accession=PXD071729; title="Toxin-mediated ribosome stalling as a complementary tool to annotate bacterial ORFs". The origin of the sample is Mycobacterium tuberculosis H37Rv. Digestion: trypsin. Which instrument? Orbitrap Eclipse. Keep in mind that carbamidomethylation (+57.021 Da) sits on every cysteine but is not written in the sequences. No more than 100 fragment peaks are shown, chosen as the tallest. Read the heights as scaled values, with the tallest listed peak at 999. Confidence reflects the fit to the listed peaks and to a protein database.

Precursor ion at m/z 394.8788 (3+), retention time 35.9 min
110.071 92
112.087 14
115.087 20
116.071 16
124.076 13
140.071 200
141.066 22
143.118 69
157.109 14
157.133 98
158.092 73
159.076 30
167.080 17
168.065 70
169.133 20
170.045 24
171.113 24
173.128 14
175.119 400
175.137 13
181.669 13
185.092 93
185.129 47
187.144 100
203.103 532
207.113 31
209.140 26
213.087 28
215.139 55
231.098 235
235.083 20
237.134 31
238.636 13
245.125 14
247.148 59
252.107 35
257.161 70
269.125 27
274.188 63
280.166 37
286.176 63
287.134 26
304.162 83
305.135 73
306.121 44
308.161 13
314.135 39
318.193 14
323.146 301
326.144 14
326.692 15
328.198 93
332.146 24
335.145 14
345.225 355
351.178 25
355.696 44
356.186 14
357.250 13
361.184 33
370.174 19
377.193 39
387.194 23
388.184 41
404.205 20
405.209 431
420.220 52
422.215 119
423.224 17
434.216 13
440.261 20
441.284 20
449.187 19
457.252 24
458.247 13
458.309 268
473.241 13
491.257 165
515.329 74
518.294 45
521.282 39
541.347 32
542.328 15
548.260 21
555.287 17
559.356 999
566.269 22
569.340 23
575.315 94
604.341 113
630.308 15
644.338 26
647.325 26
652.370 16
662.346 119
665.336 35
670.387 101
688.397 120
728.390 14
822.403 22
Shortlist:
1) ANHVVSGITER 0.99
PTMs: none; Theoretical neutral mass: 1181.6153 Da; Precursor mass error: -0.6 ppm; Bond coverage: 8 of 10; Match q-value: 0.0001; Protein: ESX-3 secretion system protein EccA3 (eccA3, P9WPI3); Protein positions: 160-170
Assigned peaks: 405.209 -> y3, 175.119 -> y1, 323.146 -> b3, 662.346 -> y6, 422.215 -> b4, 575.315 -> y5, 110.071 -> imm H, 304.162 -> y2, 158.092 -> a2, 305.135 -> b3-H2O, 286.176 -> int(VVS), 518.294 -> y4, 306.121 -> b3-NH3, 388.184 -> y3-NH3, 521.282 -> b5, 665.336 -> b7, 644.338 -> y6-H2O, 287.134 -> y2-NH3, 647.325 -> b7-H2O, 351.178 -> int(NHV), 387.194 -> y3-H2O, 404.205 -> b4-H2O, 157.109 -> y1-H2O, 112.087 -> imm R-NH3
Apparently also in the isolation window: TETIAVR/2 at m/z 395.23, with 231.098 -> b2, 274.188 -> y2, 332.146 -> b3, 345.225 -> y3, 458.309 -> y4, 559.356 -> y5, 688.397 -> y6